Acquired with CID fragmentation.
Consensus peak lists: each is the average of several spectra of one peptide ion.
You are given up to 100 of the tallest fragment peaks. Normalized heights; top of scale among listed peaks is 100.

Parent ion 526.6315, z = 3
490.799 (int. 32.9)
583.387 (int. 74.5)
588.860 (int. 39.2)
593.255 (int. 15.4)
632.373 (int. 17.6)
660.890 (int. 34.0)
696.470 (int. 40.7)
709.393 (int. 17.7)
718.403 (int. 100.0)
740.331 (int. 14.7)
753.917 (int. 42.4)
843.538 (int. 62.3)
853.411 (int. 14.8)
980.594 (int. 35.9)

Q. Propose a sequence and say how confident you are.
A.
1) AADGSPVHFLPVVLR	0.99

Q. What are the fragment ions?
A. 718.403: y13++; 583.387: y5; 843.538: y7; 753.917: y14++; 696.470: y6; 588.860: y10++; 980.594: y8; 660.890: y12++; 490.799: y8++; 709.393: y13-H2O++; 632.373: y11++

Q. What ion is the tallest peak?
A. m/z 718.403 is y13++: the last 13 residues (DGSPVHFLPVVLR), charge 2+.

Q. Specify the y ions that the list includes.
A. y5, y6, y7, y8, y10, y11, y12, y13 and y14.

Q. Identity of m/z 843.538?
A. m/z 843.538 is labelled y7, which refers to the last 7 residues (FLPVVLR), charge 1+.